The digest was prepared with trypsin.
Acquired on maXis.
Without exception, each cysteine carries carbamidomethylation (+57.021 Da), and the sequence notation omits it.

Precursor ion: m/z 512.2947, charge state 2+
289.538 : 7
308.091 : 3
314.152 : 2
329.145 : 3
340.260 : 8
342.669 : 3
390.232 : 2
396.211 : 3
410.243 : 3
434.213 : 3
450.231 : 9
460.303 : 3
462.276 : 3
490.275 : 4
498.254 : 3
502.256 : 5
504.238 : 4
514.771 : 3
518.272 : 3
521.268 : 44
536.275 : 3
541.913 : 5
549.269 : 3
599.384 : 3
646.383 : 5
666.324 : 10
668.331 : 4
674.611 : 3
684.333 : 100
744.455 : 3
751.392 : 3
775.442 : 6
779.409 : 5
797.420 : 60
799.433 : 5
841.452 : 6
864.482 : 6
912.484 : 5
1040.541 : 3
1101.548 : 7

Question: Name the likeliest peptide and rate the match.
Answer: LLLYQLFN [high]

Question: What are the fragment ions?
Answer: 684.333: y5 | 797.420: y6 | 521.268: y4 | 340.260: b3 | 504.238: y4-NH3 | 744.455: b6

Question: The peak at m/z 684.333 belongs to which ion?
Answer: The signal at m/z 684.333 is annotated y5: the last 5 residues (YQLFN), charge 1+.